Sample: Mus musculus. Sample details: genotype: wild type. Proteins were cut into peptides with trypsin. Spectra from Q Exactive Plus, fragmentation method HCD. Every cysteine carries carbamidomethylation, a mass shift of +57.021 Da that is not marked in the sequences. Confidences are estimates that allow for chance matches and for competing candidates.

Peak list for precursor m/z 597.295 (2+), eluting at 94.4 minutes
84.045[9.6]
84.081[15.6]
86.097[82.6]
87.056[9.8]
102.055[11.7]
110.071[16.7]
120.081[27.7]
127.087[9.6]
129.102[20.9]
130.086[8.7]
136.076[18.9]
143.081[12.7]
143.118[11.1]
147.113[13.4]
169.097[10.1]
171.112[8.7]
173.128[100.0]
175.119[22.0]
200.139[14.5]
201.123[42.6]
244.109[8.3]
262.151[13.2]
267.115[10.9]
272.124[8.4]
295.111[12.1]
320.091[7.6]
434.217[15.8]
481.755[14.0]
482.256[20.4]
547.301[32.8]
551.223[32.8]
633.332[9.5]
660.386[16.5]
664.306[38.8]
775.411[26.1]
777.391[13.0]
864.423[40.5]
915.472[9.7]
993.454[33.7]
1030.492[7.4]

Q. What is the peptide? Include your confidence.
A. SLESLICESR
Probability: 0.99

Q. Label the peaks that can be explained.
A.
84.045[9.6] [immonium E-H2O]
84.081[15.6] [?]
86.097[82.6] [immonium L/I]
87.056[9.8] [?]
102.055[11.7] [immonium E]
110.071[16.7] [?]
120.081[27.7] [?]
127.087[9.6] [?]
129.102[20.9] [?]
130.086[8.7] [?]
136.076[18.9] [?]
143.081[12.7] [?]
143.118[11.1] [?]
147.113[13.4] [?]
169.097[10.1] [?]
171.112[8.7] [?]
173.128[100.0] [a2]
175.119[22.0] [y1]
200.139[14.5] [?]
201.123[42.6] [b2]
244.109[8.3] [?]
262.151[13.2] [y2]
267.115[10.9] [?]
272.124[8.4] [?]
295.111[12.1] [?]
320.091[7.6] [?]
434.217[15.8] [?]
481.755[14.0] [?]
482.256[20.4] [?]
547.301[32.8] [?]
551.223[32.8] [y4]
633.332[9.5] [?]
660.386[16.5] [?]
664.306[38.8] [y5]
775.411[26.1] [?]
777.391[13.0] [y6]
864.423[40.5] [y7]
915.472[9.7] [?]
993.454[33.7] [?]
1030.492[7.4] [?]

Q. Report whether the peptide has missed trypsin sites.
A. No missed cleavages.